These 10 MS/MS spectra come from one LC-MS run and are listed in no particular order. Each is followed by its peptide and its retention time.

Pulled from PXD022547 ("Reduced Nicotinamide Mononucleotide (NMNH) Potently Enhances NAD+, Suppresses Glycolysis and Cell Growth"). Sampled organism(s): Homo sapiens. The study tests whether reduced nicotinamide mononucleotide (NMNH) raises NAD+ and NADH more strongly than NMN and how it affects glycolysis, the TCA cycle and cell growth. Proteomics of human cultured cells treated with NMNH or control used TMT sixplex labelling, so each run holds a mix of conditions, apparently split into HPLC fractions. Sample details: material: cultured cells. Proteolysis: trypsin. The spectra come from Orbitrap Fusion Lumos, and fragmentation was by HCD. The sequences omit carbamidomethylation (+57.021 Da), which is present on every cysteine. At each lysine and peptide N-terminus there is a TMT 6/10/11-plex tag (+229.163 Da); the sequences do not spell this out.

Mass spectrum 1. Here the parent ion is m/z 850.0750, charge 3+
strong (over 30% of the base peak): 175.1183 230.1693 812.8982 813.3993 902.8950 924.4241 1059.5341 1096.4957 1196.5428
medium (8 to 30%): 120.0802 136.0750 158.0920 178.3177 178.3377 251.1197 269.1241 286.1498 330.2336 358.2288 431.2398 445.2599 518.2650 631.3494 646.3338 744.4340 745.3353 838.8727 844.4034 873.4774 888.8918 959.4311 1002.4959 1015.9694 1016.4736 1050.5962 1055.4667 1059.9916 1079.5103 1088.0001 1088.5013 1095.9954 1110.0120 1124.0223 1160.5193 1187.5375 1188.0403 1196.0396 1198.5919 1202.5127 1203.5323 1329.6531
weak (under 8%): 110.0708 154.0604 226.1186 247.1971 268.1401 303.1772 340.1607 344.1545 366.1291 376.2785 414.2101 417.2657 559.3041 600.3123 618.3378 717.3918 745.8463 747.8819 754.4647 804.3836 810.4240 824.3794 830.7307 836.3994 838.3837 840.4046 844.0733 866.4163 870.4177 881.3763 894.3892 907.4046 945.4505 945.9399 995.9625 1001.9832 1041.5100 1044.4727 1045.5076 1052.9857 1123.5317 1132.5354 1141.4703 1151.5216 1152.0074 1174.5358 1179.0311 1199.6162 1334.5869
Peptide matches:
  QSNSYDMFMRGEEILSGAQR: near certain
Peak annotations: 120.0802: F immonium | 136.0750: Y immonium | 158.0920: y_1-NH3 | 175.1183: y_1 | 230.1693: intact tag | 251.1197: y_5-NH3²⁺ | 286.1498: y_2-NH3 | 303.1772: y_2 | 330.2336: a_1 | 344.1545: internal SGAQ | 358.2288: b_1 | 366.1291: internal SYD | 414.2101: y_4-NH3 | 417.2657: a_2 | 431.2398: y_4 | 445.2599: b_2 | 518.2650: y_5 | 559.3041: b_3 | 618.3378: a_4 | 631.3494: y_6 | 646.3338: b_4 | 744.4340: y_7 | 745.3353: b_10²⁺ | 804.3836: y_14-NH3²⁺ | 812.8982: y_14²⁺ | 813.3993: y_14²⁺ M+1 | 838.3837: b_12²⁺ | 844.0733: p-H2O³⁺ | 844.4034: p-NH3³⁺ | 870.4177: y_15²⁺ | 873.4774: y_8 | 894.3892: b_13-NH3²⁺ | 902.8950: b_13²⁺ | 907.4046: b_6-NH3 | 924.4241: b_6 | 959.4311: b_14²⁺ | 1015.9694: b_15²⁺ | 1016.4736: b_15²⁺ M+1 | 1055.4667: b_7 | 1059.5341: y_10 | 1088.0001: b_17²⁺ | 1088.5013: b_17²⁺ M+1 | 1095.9954: y_19²⁺ | 1123.5317: b_18²⁺ | 1174.5358: a_8 | 1179.0311: b_19-NH3²⁺ | 1187.5375: b_19²⁺ | 1188.0403: b_19²⁺ M+1 | 1202.5127: b_8 | 1329.6531: y_12-NH3
Elution time: 71.3 minutes

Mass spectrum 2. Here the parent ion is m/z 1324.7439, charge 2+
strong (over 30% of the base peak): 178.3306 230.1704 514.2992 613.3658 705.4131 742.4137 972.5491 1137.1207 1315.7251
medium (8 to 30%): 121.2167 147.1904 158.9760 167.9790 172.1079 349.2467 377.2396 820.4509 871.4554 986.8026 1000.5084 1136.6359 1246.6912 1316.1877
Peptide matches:
  FHVEEEGKGKDASGNK: near certain
Peak annotations: 230.1704: intact tag | 349.2467: a_1 | 377.2396: b_1 | 514.2992: b_2 | 613.3658: b_3 | 705.4131: y_5 | 742.4137: b_4 | 820.4509: y_6 | 871.4554: b_5 | 972.5491: b_11²⁺ | 1000.5084: b_6 | 1136.6359: y_15²⁺ | 1137.1207: b_15²⁺ | 1315.7251: p-H2O²⁺
Elution time: 32.5 minutes

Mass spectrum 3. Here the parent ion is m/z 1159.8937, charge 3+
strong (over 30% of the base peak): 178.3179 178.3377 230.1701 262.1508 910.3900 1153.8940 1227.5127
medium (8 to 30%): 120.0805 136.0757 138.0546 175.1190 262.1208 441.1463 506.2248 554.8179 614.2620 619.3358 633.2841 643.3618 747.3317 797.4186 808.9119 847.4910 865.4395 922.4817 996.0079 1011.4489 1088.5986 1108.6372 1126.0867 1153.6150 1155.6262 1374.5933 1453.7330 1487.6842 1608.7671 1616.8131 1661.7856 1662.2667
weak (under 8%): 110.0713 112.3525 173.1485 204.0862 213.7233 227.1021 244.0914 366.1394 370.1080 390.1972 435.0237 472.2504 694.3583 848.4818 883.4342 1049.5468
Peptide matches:
  CNENYTTDFIFNLYSEEGKGIFDSR: near certain
Peak annotations: 120.0805: F immonium | 136.0757: Y immonium | 175.1190: y_1 | 230.1701: intact tag | 244.0914: internal NE | 262.1208: internal FN | 262.1508: y_2 | 390.1972: b_1 | 554.8179: y_8²⁺ | 619.3358: y_9²⁺ | 633.2841: b_3 | 694.3583: y_6 | 747.3317: b_4 | 808.9119: y_12²⁺ | 865.4395: y_13²⁺ | 910.3900: b_5 | 922.4817: y_14²⁺ | 996.0079: y_15²⁺ | 1011.4489: b_6 | 1108.6372: y_8 | 1126.0867: y_17²⁺ | 1153.8940: p-H2O³⁺ | 1227.5127: b_8 | 1374.5933: b_9 | 1453.7330: y_11 | 1487.6842: b_10 | 1608.7671: b_23²⁺ | 1616.8131: y_12
Elution time: 97.8 minutes

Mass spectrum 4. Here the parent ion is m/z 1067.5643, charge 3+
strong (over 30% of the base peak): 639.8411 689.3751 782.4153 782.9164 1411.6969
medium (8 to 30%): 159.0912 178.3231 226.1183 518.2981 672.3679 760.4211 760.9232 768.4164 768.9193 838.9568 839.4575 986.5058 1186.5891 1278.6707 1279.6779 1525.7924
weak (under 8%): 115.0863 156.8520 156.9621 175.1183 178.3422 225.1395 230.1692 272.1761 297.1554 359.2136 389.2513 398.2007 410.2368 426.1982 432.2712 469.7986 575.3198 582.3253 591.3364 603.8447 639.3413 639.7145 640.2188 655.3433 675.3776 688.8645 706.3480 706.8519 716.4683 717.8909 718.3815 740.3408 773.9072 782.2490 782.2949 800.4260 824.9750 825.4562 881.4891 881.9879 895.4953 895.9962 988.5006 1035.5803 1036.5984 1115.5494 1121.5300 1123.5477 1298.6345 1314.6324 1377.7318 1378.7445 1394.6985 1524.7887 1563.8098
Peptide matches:
  EKFGDQDVWILPQAEWQPGETLR: near certain
Peak annotations: 159.0912: W immonium | 175.1183: y_1 | 226.1183: internal PQ | 230.1692: intact tag | 297.1554: internal PQA | 359.2136: b_1 | 389.2513: y_3 | 410.2368: internal LPQA | 426.1982: internal PQAE | 432.2712: b_3²⁺ | 518.2981: y_4 | 575.3198: y_5 | 582.3253: b_6²⁺ | 639.8411: b_7²⁺ | 655.3433: y_6-NH3 | 672.3679: y_6 | 689.3751: b_8²⁺ | 706.3480: y_12²⁺ | 716.4683: b_2 | 740.3408: internal PQAEWQ | 773.9072: b_9-NH3²⁺ | 782.4153: b_9²⁺ | 782.9164: b_9²⁺ M+1 | 800.4260: y_7 | 838.9568: b_10²⁺ | 839.4575: b_10²⁺ M+1 | 895.4953: b_11²⁺ | 895.9962: b_11²⁺ M+1 | 986.5058: y_8 | 1035.5803: b_5 | 1115.5494: y_9 | 1186.5891: y_10 | 1278.6707: b_7 | 1279.6779: b_7 M+1 | 1314.6324: y_11 | 1377.7318: b_8 | 1378.7445: b_8 M+1 | 1411.6969: y_12 | 1524.7887: y_13 | 1525.7924: y_13 M+1 | 1563.8098: b_9
Elution time: 87.5 minutes

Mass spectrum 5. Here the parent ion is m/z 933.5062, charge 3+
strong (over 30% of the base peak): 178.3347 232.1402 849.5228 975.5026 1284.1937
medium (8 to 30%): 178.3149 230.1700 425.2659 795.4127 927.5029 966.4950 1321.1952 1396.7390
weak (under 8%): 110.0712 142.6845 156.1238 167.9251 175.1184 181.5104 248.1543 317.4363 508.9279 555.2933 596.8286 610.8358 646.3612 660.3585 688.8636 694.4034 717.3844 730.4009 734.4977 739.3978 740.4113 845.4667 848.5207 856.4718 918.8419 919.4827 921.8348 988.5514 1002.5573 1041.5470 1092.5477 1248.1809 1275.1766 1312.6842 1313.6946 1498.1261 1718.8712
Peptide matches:
  FKDPNCVGTVLASRPHTLDGR: near certain
Peak annotations: 110.0712: H immonium | 175.1184: y_1 | 230.1700: intact tag | 232.1402: y_2 | 425.2659: b_3²⁺ | 555.2933: y_10²⁺ | 610.8358: b_6²⁺ | 660.3585: b_7²⁺ | 688.8636: b_8²⁺ | 730.4009: b_9-H2O²⁺ | 734.4977: b_2 | 739.3978: b_9²⁺ | 740.4113: y_14²⁺ | 795.4127: y_7 | 845.4667: b_11²⁺ | 849.5228: b_3 | 927.5029: p-H2O³⁺ | 966.4950: y_18-H2O²⁺ | 975.5026: y_18²⁺ | 1002.5573: b_14²⁺ | 1092.5477: y_10-NH3 | 1275.1766: b_19-H2O²⁺ | 1284.1937: b_19²⁺ | 1312.6842: b_20²⁺
Elution time: 48.9 minutes

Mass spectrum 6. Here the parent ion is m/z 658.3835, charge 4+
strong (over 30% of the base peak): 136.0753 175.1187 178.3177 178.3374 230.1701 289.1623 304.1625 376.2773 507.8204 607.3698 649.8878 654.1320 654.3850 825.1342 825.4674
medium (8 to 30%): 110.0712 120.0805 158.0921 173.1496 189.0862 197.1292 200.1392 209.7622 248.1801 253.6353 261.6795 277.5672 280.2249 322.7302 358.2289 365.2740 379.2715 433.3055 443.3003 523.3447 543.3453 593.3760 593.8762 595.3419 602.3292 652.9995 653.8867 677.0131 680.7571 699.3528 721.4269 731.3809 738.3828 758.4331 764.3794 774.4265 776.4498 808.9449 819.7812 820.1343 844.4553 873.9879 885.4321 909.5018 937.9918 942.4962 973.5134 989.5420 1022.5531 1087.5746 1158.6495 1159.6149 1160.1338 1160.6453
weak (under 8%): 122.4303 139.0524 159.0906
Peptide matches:
  KGIQEAQVELQKASEER: near certain
Peak annotations: 158.0921: y_1-NH3 | 175.1187: y_1 | 230.1701: intact tag | 304.1625: y_2 | 322.7302: b_2²⁺ | 379.2715: b_3²⁺ | 443.3003: b_4²⁺ | 507.8204: b_5²⁺ | 543.3453: b_6²⁺ | 595.3419: y_8²⁺ | 607.3698: b_7²⁺ | 653.8867: p-H2O⁴⁺ | 654.1320: p-NH3⁴⁺ | 654.3850: p-NH3⁴⁺ M+1 | 680.7571: b_12³⁺ | 721.4269: b_9²⁺ | 776.4498: b_15³⁺ | 808.9449: y_12²⁺ | 1022.5531: y_16²⁺
Elution time: 47.1 minutes

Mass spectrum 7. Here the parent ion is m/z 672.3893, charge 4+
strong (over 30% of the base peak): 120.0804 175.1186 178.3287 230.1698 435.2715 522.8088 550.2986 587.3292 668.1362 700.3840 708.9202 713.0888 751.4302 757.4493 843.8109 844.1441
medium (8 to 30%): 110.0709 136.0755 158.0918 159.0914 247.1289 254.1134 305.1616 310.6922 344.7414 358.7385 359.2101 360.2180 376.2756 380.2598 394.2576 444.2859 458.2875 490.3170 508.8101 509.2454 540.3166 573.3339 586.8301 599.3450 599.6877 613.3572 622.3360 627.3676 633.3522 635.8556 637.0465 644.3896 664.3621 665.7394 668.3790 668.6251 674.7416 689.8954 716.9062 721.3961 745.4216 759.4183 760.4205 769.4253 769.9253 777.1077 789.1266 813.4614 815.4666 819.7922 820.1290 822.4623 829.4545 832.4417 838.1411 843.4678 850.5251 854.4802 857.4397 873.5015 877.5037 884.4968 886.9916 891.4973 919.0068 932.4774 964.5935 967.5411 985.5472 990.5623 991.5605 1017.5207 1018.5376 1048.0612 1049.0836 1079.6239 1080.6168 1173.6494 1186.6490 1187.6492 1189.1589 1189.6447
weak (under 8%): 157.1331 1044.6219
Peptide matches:
  EKAQEEPPAKLLDDLFR: near certain
Peak annotations: 120.0804: F immonium | 158.0918: y_1-NH3 | 175.1186: y_1 | 230.1698: intact tag | 305.1616: y_2-NH3 | 358.7385: b_2²⁺ | 359.2101: b_1 | 394.2576: b_3²⁺ | 435.2715: y_3 | 458.2875: b_4²⁺ | 522.8088: b_5²⁺ | 550.2986: y_4 | 587.3292: b_6²⁺ | 635.8556: b_7²⁺ | 637.0465: b_11³⁺ | 668.1362: p-NH3⁴⁺ | 674.7416: b_12³⁺ | 708.9202: y_10²⁺ | 713.0888: b_13³⁺ | 751.4302: b_14³⁺ | 757.4493: y_11²⁺ | 789.1266: b_15³⁺ | 813.4614: y_12-NH3²⁺ | 838.1411: b_16³⁺ | 891.4973: y_7 | 1173.6494: b_6
Elution time: 72.0 minutes

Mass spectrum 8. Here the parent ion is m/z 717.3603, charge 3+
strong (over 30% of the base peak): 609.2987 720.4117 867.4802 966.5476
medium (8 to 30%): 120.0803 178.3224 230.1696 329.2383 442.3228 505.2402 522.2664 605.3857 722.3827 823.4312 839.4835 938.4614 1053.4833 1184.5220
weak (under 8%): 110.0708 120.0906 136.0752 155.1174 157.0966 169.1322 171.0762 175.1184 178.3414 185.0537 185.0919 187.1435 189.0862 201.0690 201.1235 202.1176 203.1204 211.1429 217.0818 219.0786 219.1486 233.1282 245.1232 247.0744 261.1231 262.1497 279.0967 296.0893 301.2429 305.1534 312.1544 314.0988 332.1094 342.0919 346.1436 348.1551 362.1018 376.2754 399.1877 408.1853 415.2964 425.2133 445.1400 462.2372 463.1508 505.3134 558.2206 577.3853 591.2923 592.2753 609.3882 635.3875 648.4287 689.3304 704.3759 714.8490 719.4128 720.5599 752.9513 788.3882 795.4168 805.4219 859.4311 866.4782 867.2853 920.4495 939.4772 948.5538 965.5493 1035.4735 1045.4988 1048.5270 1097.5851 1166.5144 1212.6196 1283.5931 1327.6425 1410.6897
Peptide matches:
  VLYDFVMDDTISPYSR: near certain
Peak annotations: 120.0803: F immonium | 136.0752: Y immonium | 157.0966: internal SP-CO | 175.1184: y_1 | 185.0919: internal SP | 189.0862: internal DT-CO | 201.1235: internal IS | 217.0818: internal DT | 219.0786: internal MD-CO | 230.1696: intact tag | 233.1282: internal PY-CO | 245.1232: y_2-NH3 | 247.0744: internal MD | 261.1231: internal PY | 262.1497: y_2 | 279.0967: internal YD | 301.2429: a_1 | 305.1534: y_5²⁺ | 314.0988: internal DDT-H2O | 329.2383: b_1 | 332.1094: internal DDT | 346.1436: internal VMD | 348.1551: internal SPY | 362.1018: internal MDD | 408.1853: y_3-NH3 | 425.2133: y_3 | 442.3228: b_2 | 463.1508: internal MDDT | 505.2402: y_4-NH3 | 522.2664: y_4 | 577.3853: a_3 | 591.2923: y_5-H2O | 592.2753: y_5-NH3 | 605.3857: b_3 | 609.2987: y_5 | 704.3759: y_6-H2O | 720.4117: b_4 | 722.3827: y_6 | 805.4219: y_7-H2O | 823.4312: y_7 | 839.4835: a_5 | 867.4802: b_5 | 920.4495: y_8-H2O | 938.4614: y_8 | 966.5476: b_6 | 1035.4735: y_9-H2O | 1053.4833: y_9 | 1097.5851: b_7 | 1166.5144: y_10-H2O | 1184.5220: y_10 | 1212.6196: b_8 | 1283.5931: y_11 | 1327.6425: b_9 | 1410.6897: b_10-H2O
Elution time: 98.6 minutes

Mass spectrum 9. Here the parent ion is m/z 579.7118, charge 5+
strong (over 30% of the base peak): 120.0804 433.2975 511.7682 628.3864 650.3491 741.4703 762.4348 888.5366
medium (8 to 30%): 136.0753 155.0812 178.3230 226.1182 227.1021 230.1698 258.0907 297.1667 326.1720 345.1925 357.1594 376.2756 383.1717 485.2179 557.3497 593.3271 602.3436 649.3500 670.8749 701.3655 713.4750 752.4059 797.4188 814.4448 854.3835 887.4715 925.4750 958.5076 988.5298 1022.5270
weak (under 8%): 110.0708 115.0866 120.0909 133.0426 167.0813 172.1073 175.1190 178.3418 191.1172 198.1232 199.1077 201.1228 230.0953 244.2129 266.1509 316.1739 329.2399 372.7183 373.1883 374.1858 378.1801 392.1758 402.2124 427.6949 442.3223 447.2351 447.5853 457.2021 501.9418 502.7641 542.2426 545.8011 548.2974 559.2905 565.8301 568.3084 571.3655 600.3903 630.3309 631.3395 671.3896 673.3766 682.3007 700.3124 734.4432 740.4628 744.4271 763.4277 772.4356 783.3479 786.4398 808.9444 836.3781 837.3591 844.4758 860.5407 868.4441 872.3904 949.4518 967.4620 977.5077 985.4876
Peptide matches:
  VLDALFPCVQGGTTAIPGAFGCGK: near certain
Peak annotations: 120.0804: F immonium | 133.0426: C(cam) immonium | 155.0812: internal PG | 226.1182: internal PGA | 230.0953: internal PC-CO | 230.1698: intact tag | 258.0907: internal PC | 297.1667: y_3²⁺ | 329.2399: b_1 | 357.1594: internal PCV | 373.1883: internal PGAF | 376.2756: y_1 | 433.2975: y_2 | 442.3223: b_2 | 485.2179: internal PCVQ | 511.7682: y_8²⁺ | 542.2426: internal PCVQG | 557.3497: b_3 | 568.3084: y_9²⁺ | 593.3271: y_3 | 600.3903: a_4 | 628.3864: b_4 | 650.3491: y_4 | 713.4750: a_5 | 741.4703: b_5 | 797.4188: y_5 | 860.5407: a_6 | 888.5366: b_6 | 925.4750: y_7 | 1022.5270: y_8
Elution time: 103.6 minutes

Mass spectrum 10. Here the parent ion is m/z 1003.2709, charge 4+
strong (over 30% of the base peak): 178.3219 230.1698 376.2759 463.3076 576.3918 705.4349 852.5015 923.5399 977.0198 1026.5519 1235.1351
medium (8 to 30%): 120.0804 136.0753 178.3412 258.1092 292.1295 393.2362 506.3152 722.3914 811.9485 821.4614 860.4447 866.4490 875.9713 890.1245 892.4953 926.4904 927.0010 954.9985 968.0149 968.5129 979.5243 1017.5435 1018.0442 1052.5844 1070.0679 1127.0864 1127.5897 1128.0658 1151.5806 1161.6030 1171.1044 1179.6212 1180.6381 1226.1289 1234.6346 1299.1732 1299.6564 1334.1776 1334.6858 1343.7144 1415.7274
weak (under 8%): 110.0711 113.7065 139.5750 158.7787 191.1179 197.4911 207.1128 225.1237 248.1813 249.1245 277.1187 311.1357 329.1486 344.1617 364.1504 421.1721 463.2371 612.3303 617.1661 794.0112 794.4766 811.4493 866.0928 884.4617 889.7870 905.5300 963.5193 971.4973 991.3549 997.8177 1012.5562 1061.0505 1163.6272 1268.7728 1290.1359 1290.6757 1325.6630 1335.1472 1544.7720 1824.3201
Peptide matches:
  YLSEVASGDNKQTTVSNSQQAYQEAFEISK: near certain
Peak annotations: 120.0804: F immonium | 136.0753: Y immonium | 230.1698: intact tag | 249.1245: internal FE-CO | 258.1092: internal QE | 277.1187: internal FE | 292.1295: internal YQ | 376.2759: y_1 | 393.2362: b_1 | 421.1721: internal YQE | 463.3076: y_2 | 506.3152: b_2 | 576.3918: y_3 | 705.4349: y_4 | 722.3914: b_4 | 811.9485: b_11²⁺ | 821.4614: b_5 | 852.5015: y_5 | 875.9713: b_12²⁺ | 892.4953: b_6 | 905.5300: y_6-H2O | 923.5399: y_6 | 926.4904: b_13²⁺ | 968.0149: b_14-H2O²⁺ | 968.5129: b_14-NH3²⁺ | 977.0198: b_14²⁺ | 979.5243: b_7 | 1017.5435: b_15-H2O²⁺ | 1018.0442: b_15-NH3²⁺ | 1026.5519: b_15²⁺ | 1052.5844: y_7 | 1070.0679: b_16²⁺ | 1127.0864: b_17²⁺ | 1127.5897: b_17²⁺ M+1 | 1151.5806: b_9 | 1161.6030: b_18-H2O²⁺ | 1163.6272: y_8-NH3 | 1180.6381: y_8 | 1226.1289: b_19-NH3²⁺ | 1234.6346: b_19²⁺ | 1235.1351: b_19²⁺ M+1 | 1325.6630: b_21-NH3²⁺ | 1334.1776: b_21²⁺ | 1334.6858: b_21²⁺ M+1 | 1343.7144: y_9 | 1415.7274: b_22²⁺
Elution time: 73.4 minutes